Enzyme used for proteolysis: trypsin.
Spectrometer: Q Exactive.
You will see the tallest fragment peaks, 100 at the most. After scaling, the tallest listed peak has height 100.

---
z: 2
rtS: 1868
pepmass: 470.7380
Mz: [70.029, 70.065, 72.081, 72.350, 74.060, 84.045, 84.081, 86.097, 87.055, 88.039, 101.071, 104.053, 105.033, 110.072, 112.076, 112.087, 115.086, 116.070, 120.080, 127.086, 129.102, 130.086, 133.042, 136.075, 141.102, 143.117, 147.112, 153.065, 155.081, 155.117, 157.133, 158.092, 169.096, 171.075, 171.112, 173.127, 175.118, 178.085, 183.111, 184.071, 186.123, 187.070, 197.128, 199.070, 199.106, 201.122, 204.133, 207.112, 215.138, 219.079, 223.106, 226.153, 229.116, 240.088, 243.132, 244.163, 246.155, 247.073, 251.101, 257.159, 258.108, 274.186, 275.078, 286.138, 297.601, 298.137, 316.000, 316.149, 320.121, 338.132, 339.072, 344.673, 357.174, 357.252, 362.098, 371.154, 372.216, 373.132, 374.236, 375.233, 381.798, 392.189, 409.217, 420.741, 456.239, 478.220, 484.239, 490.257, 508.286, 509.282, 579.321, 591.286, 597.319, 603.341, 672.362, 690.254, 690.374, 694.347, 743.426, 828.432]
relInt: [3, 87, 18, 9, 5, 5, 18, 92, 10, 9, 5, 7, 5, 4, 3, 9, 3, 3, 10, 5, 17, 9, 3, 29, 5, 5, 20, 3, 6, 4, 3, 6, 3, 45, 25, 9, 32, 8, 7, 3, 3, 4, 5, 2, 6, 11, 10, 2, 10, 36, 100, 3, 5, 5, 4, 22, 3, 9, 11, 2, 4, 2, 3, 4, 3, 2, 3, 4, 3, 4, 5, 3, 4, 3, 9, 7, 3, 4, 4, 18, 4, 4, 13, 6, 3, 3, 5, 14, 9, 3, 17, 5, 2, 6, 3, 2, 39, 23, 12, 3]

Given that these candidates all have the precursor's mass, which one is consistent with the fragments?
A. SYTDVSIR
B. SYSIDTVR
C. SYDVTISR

Final answer: B, SYSIDTVR. Number of matched b and y ions: 4 for A, 8 for B and 4 for C.

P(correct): 0.99
Peaks accounted for:
72.081: V immonium
74.060: T immonium
86.097: L/I immonium
88.039: D immonium
112.087: R-NH3 immonium
136.075: Y immonium
158.092: y1-NH3
175.118: y1
223.106: a2
251.101: b2
257.159: y2-NH3
274.186: y2
298.137: internal SID-H2O
316.149: internal SID
320.121: b3-H2O
338.132: b3
375.233: y3
490.257: y4
603.341: y5
672.362: y6-H2O
690.374: y6